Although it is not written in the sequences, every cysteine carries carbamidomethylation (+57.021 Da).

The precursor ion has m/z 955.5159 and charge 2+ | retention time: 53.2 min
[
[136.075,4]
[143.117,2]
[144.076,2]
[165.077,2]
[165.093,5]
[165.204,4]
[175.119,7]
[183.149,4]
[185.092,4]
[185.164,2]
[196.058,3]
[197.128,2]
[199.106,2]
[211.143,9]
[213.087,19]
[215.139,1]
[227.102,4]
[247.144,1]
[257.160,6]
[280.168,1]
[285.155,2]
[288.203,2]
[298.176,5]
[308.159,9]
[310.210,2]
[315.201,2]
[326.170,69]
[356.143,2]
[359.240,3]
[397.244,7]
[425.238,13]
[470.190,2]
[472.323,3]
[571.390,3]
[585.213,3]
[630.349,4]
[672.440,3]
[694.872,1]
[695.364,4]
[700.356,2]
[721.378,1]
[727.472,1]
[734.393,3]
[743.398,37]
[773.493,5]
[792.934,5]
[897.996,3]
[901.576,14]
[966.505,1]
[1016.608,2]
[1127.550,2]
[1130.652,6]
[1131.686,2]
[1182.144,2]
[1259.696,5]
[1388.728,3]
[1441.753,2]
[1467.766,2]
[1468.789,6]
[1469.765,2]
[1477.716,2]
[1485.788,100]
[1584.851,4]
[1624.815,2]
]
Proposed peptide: DPLVPEENDKTTVIALR (0.99)
Formula: C83H140N22O29
Calculated monoisotopic mass: 1909.0157 Da
Error: +0.8 ppm
Intensity explained: 85%
Backbone bonds with an ion: 16 of 16
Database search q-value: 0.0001
Source protein: DNA-directed RNA polymerase subunit omega (rpoZ, P0A802)
Location: 36-52
Observed mass: 1909.017 Da
Order taken from the database: none
Fragment assignments: 1485.788 = y13+; 326.170 = b3+; 743.398 = y13++; 213.087 = b2+; 901.576 = y8+; 425.238 = b4+; 211.143 = internal-PL; 308.159 = b3-H2O+; 175.119 = y1+; 397.244 = a4+; 1130.652 = y10+; 1259.696 = y11+; 773.493 = y7+; 298.176 = a3+; 792.934 = y14++; 1584.851 = y14+; 185.092 = a2+; 227.102 = internal-PE; 630.349 = y11++; 183.149 = internal-PL-CO; 585.213 = internal-PEEND; 1388.728 = y12+; 359.240 = y3+; 472.323 = y4+; 672.440 = y6+; 734.393 = y13-H2O++; 897.996 = y16++; 571.390 = y5+; 199.106 = internal-PE-CO; 1467.766 = y13-H2O+; 310.210 = internal-PLV; 1016.608 = y9+; 197.128 = internal-VP; 288.203 = y2+; 356.143 = internal-PEE; 470.190 = internal-PEEN; 694.872 = y12++

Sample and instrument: The sample derives from Escherichia coli. Proteolysis: trypsin. Acquisition details: instrument Q Exactive, fragmentation HCD.